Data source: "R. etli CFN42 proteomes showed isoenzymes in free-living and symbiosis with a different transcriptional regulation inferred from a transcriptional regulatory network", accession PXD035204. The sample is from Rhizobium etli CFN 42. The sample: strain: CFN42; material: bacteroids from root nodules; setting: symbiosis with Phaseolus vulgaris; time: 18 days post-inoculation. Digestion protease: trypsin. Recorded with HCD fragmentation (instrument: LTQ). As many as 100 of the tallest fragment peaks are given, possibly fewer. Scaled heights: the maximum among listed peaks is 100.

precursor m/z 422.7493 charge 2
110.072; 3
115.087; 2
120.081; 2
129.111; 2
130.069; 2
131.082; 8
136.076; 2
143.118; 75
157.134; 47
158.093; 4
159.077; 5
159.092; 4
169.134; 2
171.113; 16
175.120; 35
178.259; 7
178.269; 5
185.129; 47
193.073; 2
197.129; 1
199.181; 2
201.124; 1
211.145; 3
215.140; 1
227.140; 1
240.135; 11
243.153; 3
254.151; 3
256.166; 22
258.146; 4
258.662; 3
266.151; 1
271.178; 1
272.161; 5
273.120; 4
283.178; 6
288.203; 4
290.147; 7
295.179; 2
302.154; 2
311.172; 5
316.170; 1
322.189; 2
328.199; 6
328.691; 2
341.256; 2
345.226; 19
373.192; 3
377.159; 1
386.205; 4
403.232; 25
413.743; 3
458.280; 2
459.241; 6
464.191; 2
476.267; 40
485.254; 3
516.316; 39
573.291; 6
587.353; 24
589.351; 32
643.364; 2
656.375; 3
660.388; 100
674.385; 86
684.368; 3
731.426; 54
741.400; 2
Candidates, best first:
1) GLSALLDR (confident)
Mods: none
Molecular formula: C36H65N11O12
Theoretical neutral mass: 843.4814 Da
Bonds covered: 6 of 7
Protein: Dihydroorotate dehydrogenase (quinone) (pyrD, Q2KCS8)
Protein positions: 333-340
Peak annotations: 131.082 (internal SA-28) | 143.118 (a(2)) | 157.134 (internal AL-28) | 158.093 (y(1)-17) | 159.077 (internal SA) | 171.113 (b(2)) | 175.120 (y(1)) | 185.129 (internal AL) | 201.124 (internal LS) | 240.135 (b(3)-18) | 254.151 (internal LSA-18) | 258.146 (b(3)) | 258.662 (y(4)^2) | 272.161 (internal LSA) | 273.120 (y(2)-17) | 290.147 (y(2)) | 311.172 (b(4)-18) | 328.691 (y(6)-18^2) | 386.205 (y(3)-17) | 403.232 (y(3)) | 413.743 (precursor-18^2) | 516.316 (y(4)) | 587.353 (y(5)) | 656.375 (y(6)-18) | 674.385 (y(6))